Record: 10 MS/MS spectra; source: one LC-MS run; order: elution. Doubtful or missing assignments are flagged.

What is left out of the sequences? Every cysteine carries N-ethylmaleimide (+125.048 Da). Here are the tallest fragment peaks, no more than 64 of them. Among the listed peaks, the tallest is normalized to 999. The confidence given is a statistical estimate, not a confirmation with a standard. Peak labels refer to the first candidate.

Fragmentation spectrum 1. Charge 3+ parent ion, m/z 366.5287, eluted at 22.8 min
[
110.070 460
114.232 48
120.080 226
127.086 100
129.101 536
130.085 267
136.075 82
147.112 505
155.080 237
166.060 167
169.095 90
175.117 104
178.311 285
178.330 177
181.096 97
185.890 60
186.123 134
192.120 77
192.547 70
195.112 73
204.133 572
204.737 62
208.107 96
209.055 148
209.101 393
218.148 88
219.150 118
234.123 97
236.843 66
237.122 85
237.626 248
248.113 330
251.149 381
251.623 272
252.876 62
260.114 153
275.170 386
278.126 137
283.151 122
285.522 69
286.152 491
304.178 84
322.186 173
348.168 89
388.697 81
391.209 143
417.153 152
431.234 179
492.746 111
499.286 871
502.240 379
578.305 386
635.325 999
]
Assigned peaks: -
Possible sequences: no reliable match

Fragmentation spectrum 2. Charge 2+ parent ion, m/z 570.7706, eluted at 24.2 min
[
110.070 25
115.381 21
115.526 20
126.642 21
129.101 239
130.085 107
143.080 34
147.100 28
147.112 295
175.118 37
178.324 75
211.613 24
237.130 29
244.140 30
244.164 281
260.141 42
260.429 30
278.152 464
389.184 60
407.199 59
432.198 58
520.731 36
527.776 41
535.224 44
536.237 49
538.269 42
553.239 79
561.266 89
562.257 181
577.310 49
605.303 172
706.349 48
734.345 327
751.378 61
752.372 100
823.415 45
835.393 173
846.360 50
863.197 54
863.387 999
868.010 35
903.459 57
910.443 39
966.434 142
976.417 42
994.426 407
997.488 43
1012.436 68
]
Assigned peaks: 147.11 (y1), 278.15 (y2), 407.20 (y3), 536.24 (y4), 605.30 (b5), 734.35 (b6), 863.39 (b7), 432.20 (b7^2+), 994.43 (b8), 129.10 (y1-H2O), 130.09 (y1-NH3), 260.14 (y2-H2O), 389.18 (y3-H2O), 846.36 (b7-NH3), 976.42 (b8-H2O), 577.31 (a5), 706.35 (a6), 835.39 (a7), 966.43 (a8), 562.26 (precursor-NH3^2+)
Possible sequences:
1) REYGVEEMK | 75%

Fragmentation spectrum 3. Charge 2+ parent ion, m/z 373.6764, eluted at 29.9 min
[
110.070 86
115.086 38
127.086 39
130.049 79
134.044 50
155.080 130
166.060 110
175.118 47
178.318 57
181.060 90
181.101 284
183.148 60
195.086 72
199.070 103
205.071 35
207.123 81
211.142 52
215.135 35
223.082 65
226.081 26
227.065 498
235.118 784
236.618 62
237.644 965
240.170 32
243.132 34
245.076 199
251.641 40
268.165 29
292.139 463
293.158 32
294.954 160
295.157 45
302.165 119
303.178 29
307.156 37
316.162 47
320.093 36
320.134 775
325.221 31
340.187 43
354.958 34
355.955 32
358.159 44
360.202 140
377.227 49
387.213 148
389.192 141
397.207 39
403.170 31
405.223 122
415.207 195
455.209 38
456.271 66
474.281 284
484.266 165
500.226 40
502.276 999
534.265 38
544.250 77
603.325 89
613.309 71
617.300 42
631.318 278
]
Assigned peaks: -
Possible sequences: unassigned

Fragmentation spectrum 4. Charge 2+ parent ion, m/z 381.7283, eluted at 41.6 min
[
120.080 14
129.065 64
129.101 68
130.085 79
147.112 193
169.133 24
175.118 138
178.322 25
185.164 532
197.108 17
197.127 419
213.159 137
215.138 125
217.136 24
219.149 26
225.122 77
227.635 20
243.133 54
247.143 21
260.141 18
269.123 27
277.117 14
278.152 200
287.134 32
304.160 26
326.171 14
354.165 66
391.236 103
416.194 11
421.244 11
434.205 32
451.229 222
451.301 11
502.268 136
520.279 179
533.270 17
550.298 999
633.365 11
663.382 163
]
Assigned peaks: -
Possible sequences: unassigned

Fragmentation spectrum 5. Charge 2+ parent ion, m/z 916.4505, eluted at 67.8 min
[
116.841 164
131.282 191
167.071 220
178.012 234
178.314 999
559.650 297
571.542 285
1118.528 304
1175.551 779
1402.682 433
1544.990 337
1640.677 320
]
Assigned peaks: 1118.53 (y12), 1175.55 (y13), 1402.68 (y16)
Possible sequences:
1) TQSLGGLGGGGALGMDDLGR | 60%

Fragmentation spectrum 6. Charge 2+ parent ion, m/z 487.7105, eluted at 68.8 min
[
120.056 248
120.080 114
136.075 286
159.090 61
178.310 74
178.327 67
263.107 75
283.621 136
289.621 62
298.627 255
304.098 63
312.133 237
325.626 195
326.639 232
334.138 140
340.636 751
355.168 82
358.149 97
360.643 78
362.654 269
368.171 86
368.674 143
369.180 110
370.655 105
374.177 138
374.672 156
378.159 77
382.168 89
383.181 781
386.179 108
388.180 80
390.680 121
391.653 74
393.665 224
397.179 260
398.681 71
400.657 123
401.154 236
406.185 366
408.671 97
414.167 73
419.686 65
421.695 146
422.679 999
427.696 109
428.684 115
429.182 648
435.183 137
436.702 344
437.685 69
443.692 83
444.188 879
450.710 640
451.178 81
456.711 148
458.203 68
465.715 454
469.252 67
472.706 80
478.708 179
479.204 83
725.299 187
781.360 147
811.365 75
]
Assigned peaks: -
Possible sequences: not identified

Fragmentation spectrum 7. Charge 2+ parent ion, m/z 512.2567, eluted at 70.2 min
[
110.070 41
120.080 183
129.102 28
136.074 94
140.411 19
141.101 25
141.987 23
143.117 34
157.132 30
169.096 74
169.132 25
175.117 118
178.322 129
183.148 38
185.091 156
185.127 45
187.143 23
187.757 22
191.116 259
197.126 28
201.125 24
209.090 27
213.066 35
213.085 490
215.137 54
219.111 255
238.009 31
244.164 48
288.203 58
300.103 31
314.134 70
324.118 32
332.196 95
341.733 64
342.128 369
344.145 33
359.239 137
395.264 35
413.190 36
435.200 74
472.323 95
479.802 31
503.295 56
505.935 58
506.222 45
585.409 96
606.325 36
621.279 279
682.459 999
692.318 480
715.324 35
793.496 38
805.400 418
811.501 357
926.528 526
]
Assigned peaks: 175.12 (y1), 435.20 (y3), 621.28 (y4), 692.32 (y5), 805.40 (y6), 219.11 (b2), 332.20 (b3), 191.12 (a2), 120.08 (F immonium)
Possible sequences:
1) AFLAWMER | 80%

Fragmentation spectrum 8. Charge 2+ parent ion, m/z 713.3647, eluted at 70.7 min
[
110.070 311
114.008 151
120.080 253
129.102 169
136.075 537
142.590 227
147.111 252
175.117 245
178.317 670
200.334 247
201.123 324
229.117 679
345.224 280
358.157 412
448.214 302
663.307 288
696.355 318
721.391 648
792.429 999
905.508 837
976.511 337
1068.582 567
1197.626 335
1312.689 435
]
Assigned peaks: 147.11 (y1), 721.39 (y6), 792.43 (y7), 905.51 (y8), 1068.58 (y9), 1197.63 (y10), 229.12 (b2), 358.16 (b3), 129.10 (y1-H2O), 201.12 (a2), 120.08 (F immonium), 136.08 (Y immonium)
Possible sequences:
1) IDEYLAANEFLK | 98%
Mods: none | Formula: C66H100N14O21 | Share of listed intensity explained: 61% | Bonds covered: 6 of 11 | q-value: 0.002 | From protein: BY PROTMAP: gi|472587431|gb|EMS24930.1| palmitoyl-protein thioesterase [Rhodosporidium toruloides NP11] gi|647401363|emb|CDR47545.1| RHTO0S14e05094g1_1 [Rhodosporidium toruloides] (FGENESH: predicted gene_2.708, A0A0K3C9Y1) | Position in protein: 216-227

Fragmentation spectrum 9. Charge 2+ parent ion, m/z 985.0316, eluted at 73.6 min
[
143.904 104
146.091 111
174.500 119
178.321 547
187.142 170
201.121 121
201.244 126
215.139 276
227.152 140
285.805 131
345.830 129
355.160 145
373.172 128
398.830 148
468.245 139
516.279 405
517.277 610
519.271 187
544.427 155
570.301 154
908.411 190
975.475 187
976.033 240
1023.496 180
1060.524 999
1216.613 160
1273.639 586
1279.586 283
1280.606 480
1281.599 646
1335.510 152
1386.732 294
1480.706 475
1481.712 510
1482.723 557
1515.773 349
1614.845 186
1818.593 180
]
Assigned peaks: 1060.52 (y10), 1216.61 (y12), 1273.64 (y13), 1386.73 (y14), 1515.77 (y15), 1614.85 (y16), 976.03 (precursor-H2O^2+)
Possible sequences:
1) QILVELGGVPTASSAELER | 90%
Mods: none | Formula: C85H145N23O30 | Share of listed intensity explained: 26% | Bonds covered: 6 of 18 | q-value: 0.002

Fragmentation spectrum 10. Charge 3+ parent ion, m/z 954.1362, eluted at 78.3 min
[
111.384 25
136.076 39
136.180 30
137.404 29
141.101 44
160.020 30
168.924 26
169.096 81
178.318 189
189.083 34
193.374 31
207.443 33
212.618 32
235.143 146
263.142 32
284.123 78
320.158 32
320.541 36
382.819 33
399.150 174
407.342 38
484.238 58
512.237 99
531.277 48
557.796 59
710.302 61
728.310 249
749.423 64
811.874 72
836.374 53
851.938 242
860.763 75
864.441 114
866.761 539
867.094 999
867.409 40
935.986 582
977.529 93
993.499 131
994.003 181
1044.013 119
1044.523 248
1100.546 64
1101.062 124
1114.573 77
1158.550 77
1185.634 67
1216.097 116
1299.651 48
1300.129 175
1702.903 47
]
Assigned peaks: -
Possible sequences: not identified

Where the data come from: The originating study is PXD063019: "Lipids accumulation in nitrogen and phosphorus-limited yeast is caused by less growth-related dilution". Species in the dataset: Yarrowia lipolytica and Rhodotorula toruloides. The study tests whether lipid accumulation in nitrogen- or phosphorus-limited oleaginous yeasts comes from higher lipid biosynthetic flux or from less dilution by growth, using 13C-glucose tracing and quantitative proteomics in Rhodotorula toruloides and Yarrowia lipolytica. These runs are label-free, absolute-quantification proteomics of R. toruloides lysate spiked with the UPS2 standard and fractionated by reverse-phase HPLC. Sample conditions: strain: IFO0880; material: cells; method: label-free data-dependent acquisition, Orbitrap Fusion Lumos. Proteolysis was carried out with trypsin. Fragment ions were generated by HCD.